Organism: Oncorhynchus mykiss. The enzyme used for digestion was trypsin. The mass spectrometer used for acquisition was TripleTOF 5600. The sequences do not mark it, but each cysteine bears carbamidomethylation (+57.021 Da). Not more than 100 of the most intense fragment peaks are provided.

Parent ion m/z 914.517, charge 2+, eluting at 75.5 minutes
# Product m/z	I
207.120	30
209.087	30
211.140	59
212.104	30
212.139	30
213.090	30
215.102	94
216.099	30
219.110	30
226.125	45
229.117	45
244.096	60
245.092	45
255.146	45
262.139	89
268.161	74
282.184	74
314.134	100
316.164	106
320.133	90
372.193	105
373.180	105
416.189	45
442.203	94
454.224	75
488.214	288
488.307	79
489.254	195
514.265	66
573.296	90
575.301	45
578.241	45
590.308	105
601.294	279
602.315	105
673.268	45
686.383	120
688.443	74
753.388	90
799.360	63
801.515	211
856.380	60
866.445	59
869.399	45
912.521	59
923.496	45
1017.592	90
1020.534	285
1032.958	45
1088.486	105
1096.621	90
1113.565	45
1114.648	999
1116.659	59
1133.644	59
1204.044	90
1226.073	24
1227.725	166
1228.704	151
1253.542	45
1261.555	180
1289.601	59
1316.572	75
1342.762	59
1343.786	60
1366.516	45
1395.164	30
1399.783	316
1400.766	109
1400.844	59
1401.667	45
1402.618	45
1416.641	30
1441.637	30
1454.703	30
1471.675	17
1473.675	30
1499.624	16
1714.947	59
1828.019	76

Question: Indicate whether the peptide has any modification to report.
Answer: No, there is none to report.

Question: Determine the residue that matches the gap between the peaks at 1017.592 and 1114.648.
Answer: The difference is 97.056, which corresponds to proline (P), residue mass 97.053.

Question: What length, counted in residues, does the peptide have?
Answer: Length: 17 residues.

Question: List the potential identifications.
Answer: IPAFGDIPTDLTVSLLR
Match confidence: secure
Runners-up: n/a

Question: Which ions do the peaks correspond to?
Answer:
688.443  y(6)
801.515  y(7)
1017.592  y(9)
1114.648  y(10)
1227.725  y(11)
1342.762  y(12)
1399.783  y(13)
1714.947  y(16)
211.140  b(2)
282.184  b(3)
601.294  b(6)
1096.621  y(10)-18
1828.019  prec
314.134  int(PTD)
316.164  int(PAF)
488.214  int(PAFGD)

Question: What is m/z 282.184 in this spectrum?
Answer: Peak m/z 282.184 -> b(3): the first 3 residues (IPA), charge 1+.

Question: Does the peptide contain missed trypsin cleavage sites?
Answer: No missed cleavages.

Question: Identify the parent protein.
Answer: Xanthine dehydrogenase/oxidase (A0A8K9ULT0), residues 1278 to 1294 (shared; other genes: 10).